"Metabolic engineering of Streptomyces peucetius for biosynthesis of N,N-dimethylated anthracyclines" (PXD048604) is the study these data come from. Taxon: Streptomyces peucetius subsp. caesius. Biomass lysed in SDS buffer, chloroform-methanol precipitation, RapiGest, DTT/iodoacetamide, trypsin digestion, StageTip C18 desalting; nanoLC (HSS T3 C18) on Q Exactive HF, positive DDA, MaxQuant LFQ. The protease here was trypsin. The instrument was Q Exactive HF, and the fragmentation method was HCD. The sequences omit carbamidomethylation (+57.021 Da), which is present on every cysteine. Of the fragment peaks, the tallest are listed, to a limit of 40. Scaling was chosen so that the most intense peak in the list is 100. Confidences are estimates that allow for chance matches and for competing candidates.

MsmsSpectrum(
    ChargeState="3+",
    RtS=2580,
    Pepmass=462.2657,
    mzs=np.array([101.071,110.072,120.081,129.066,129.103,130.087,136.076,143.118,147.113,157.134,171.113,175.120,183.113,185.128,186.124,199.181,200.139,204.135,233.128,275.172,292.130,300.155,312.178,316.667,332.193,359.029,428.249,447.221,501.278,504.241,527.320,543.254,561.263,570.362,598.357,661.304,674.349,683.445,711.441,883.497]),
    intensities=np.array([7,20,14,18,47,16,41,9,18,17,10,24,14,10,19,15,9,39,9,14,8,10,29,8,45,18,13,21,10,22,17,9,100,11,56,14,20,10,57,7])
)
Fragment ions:
- 147.113: y1
- 204.135: y2
- 275.172: y3
- 332.193: y4
- 447.221: y5
- 504.241: y6
- 561.263: y7
- 674.349: y8
- 186.124: b2
- 428.249: b4
- 527.320: b5
- 598.357: b6
- 711.441: b7
- 129.103: y1-H2O
- 130.087: y1-NH3
- 570.362: a6
- 683.445: a7
- 101.071: internal GA-CO
- 129.066: internal GA
- 143.118: internal VA-CO
- 157.134: internal AL-CO
- 171.113: internal VA
- 185.128: internal AL
- 300.155: internal GEI
Top candidate: KGEIVALLGGN[+0.9840]GAGK
Chance of being right: 99%
Not ruled out: none close
Mods: deamidation on N11; Calculated mass: 1383.7722 Da; Bond coverage: 12 of 14; Neutral mass: 1383.775 Da; Order taken from the database: K1-G2, E3-I4